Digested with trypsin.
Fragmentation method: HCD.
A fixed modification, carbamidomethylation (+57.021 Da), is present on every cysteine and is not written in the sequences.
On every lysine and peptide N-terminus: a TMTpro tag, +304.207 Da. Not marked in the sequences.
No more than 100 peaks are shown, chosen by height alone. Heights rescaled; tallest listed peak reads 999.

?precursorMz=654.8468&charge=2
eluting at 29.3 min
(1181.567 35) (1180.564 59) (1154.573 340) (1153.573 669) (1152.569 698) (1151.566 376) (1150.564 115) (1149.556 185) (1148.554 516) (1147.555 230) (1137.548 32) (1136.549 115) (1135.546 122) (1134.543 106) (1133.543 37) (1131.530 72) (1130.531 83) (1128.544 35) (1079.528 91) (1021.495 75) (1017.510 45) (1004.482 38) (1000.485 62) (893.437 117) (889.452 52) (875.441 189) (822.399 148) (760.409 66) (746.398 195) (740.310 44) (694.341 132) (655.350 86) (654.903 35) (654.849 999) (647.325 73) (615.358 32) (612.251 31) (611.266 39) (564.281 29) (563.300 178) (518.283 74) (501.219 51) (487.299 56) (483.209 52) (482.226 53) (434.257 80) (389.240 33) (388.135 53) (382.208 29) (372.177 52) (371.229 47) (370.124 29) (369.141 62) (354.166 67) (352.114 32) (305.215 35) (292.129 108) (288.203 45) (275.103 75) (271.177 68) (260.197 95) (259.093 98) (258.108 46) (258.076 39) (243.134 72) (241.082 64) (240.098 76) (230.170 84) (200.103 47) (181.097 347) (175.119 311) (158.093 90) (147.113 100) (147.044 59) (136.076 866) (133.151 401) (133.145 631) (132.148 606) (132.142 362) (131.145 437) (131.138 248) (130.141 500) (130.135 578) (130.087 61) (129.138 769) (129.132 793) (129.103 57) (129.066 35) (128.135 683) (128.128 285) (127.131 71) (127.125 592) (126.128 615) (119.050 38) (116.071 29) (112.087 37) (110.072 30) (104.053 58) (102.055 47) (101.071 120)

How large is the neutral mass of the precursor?
A neutral mass of 1307.679 Da follows from (m/z − 1.00728) × 2.

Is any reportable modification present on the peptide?
Negative.

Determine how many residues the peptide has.
8 amino acid residues.

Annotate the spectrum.
y1 +R 175.119, y2 +L 288.203, y4 +AQ 487.299, y5 +Q 615.358, y6 +M 746.398, y7 +E 875.441, b1 +E 434.257, b2 +E 563.300, b3 +M 694.341, b4 +Q 822.399, b5 +A 893.437, b6 +Q 1021.495, y1-NH3 158.093, y2-NH3 271.177, precursor(2+) 654.849, immonium Q 101.071, immonium E 102.055, immonium M 104.053, immonium R-NH3 112.087, cleaved tag 305.215, tag reporter 126.128, tag reporter 127.125, tag reporter 127.131, tag reporter 128.128, tag reporter 128.135, tag reporter 129.132, tag reporter 129.138, tag reporter 130.135, tag reporter 130.141, tag reporter 131.138, tag reporter 131.145, tag reporter 132.142, tag reporter 132.148, tag reporter 133.145, tag reporter 133.151, precursor(2+) M+1 655.350

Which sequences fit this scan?
1. EEMQAQLR - 0.99

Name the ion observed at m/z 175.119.
The peak at m/z 175.119 comes from y1, that is, the last residue (R), charge 1+.

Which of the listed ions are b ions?
b1, b2, b3, b4, b5 and b6.